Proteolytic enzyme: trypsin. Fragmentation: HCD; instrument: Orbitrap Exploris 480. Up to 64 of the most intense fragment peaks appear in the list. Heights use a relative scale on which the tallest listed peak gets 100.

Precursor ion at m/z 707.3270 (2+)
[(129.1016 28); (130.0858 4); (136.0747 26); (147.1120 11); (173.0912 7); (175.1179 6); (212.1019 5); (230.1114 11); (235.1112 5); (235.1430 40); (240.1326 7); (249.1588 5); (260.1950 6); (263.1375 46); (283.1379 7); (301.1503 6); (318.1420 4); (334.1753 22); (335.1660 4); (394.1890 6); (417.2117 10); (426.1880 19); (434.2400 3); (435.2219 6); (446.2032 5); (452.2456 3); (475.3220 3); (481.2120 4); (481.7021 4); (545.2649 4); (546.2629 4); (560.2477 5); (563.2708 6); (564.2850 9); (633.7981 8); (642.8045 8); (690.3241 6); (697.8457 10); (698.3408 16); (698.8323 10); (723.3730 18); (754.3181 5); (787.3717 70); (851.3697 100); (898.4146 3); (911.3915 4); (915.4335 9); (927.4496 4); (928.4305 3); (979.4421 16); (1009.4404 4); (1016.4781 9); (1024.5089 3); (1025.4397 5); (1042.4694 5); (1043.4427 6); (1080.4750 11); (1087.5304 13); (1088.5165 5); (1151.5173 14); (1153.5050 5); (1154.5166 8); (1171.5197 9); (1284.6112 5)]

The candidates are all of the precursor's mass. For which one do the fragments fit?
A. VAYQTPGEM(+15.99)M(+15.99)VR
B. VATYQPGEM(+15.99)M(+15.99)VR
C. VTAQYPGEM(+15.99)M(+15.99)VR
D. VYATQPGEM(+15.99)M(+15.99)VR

VYATQPGEM(+15.99)M(+15.99)VR, labeled D. b and y ions matched: 6 for A, 6 for B, 4 for C and 9 for D.

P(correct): 99%
Marked peaks:
- 175.1179: y1
- 754.3181: y6
- 851.3697: y7
- 426.1880: y7²⁺
- 1080.4750: y9
- 1151.5173: y10
- 263.1375: b2
- 334.1753: b3
- 435.2219: b4
- 690.3241: y6-CH4SO
- 787.3717: y7-CH4SO
- 394.1890: y7-CH4SO²⁺
- 915.4335: y8-CH4SO
- 481.2120: y8-H2O²⁺
- 481.7021: y8-NH3²⁺
- 1016.4781: y9-CH4SO
- 417.2117: b4-H2O
- 545.2649: b5-H2O
- 235.1430: a2
- 173.0912: internal AT
- 212.1019: internal TQ-H2O
- 230.1114: internal TQ
- 283.1379: internal QPG
- 301.1503: internal ATQ
- 136.0747: imm. Y